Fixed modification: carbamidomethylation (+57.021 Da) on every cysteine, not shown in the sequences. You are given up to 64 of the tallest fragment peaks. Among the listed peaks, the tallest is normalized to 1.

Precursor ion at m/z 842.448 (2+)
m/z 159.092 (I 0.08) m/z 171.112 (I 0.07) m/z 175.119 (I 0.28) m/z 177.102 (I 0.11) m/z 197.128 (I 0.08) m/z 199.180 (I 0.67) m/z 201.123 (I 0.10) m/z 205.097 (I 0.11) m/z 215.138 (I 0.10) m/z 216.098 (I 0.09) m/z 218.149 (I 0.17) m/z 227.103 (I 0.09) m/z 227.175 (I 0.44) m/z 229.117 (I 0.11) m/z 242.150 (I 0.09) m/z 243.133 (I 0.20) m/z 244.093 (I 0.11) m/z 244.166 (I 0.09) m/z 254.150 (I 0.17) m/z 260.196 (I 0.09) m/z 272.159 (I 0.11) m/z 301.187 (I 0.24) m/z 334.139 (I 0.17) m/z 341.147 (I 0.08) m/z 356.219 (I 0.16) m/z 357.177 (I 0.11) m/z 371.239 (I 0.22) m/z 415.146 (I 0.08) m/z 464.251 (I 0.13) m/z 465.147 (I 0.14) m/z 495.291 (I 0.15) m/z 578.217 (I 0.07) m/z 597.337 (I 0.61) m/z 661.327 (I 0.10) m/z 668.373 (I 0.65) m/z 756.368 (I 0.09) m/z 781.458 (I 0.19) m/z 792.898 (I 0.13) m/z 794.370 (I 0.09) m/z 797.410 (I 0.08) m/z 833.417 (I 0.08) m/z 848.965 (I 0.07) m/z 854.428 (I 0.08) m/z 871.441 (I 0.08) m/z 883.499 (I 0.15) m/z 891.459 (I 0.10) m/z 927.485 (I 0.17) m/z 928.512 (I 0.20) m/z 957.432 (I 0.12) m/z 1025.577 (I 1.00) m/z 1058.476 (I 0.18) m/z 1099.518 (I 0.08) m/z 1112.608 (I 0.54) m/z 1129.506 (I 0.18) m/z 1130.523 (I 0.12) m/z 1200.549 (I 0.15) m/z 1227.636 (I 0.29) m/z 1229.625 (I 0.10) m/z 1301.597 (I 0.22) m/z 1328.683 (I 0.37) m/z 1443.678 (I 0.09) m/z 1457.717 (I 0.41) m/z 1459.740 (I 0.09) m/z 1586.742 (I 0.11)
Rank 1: LLETDSPFLAPEPVR
How sure: 0.99
Alternative assignments: none
Chemical formula: C77H122N18O24
Monoisotopic mass: 1682.8879 Da
Intensity explained: 56%
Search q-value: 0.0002
Source protein: Radical SAM core domain-containing protein (aq_2060, O67843)
Position in protein: 195-209
Taxon: Aquifex aeolicus
Neutral mass: 1682.881 Da
Peptide ends: one end was not made by the enzyme
Annotated peaks: 1025.577 (y9), 199.180 (a2), 668.373 (y6), 597.337 (y5), 1112.608 (y10), 227.175 (b2), 1457.717 (y13), 1328.683 (y12), 1227.636 (y11), 175.119 (y1), 371.239 (y3), 928.512 (y8), 243.133 (int LE), 781.458 (y7), 356.219 (b3), 215.138 (int LE-28), 756.368 (b7), 227.103 (int PE), 197.128 (int PV)

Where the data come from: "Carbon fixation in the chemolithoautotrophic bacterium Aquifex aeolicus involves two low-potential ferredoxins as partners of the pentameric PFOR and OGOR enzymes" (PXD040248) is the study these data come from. organism=Aquifex aeolicus. Sample conditions: strain: VF5; material: cells; medium: SME mineral medium with thiosulfate under H2/CO2; time: late exponential phase; extract: total protein extract (5% SDS), S-Trap digestion. The protease used was trypsin. Instrument = Q Exactive; fragmentation = HCD.